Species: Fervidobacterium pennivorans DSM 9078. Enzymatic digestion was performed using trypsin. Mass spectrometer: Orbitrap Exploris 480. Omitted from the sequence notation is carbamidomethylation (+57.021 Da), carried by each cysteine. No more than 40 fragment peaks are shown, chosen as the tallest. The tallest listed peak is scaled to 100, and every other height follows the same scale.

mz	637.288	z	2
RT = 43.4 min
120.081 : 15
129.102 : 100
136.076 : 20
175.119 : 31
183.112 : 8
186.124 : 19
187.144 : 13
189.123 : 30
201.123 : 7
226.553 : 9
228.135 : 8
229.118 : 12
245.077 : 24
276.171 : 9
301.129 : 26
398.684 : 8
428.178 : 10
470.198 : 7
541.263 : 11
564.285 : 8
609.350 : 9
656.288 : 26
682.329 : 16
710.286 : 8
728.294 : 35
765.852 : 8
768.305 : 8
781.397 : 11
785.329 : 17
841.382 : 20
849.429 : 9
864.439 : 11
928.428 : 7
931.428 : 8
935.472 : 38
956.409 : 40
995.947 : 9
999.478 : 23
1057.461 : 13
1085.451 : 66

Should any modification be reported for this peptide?
Modifications to report: none.

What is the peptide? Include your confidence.
YHPDTNLDEVA 0.99

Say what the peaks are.
m/z 189.123: y2
m/z 301.129: b2
m/z 728.294: b6
m/z 841.382: b7
m/z 956.409: b8
m/z 1085.451: b9
m/z 710.286: b6-H2O
m/z 470.198: b8-NH3^2
m/z 1057.461: a9
m/z 428.178: PDTN internal
m/z 541.263: PDTNL internal
m/z 656.288: PDTNLD internal
m/z 136.076: Imm-Y